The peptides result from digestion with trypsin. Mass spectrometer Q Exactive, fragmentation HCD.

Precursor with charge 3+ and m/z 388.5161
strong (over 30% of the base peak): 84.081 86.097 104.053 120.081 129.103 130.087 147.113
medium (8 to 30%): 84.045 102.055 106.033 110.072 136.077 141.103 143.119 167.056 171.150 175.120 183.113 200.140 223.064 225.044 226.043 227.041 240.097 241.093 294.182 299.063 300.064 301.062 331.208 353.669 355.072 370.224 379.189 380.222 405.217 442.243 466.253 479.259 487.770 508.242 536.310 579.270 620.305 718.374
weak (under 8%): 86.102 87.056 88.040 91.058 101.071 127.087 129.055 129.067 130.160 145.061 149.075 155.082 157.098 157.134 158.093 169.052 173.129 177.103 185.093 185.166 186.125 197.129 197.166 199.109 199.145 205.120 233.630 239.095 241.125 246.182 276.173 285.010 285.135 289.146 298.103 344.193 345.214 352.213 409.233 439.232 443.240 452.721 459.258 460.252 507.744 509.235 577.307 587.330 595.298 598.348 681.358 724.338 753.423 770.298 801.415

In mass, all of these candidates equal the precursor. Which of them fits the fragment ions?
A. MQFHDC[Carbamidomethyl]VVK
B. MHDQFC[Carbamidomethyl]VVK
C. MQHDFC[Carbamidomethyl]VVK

The answer is A.

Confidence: secure
Identified fragments: y1 = 147.113; y2 = 246.182; y3²⁺ = 173.129; y5 = 620.305; y6²⁺ = 379.189; y7²⁺ = 452.721; y1-H2O = 129.103; y1-NH3 = 130.087; y8-H2O²⁺ = 507.744; y8-NH3²⁺ = 508.242; Q-NH3 immonium = 84.045; K-NH3 immonium = 84.081; D immonium = 88.040; Q immonium = 101.071; M immonium = 104.053; H immonium = 110.072; F immonium = 120.081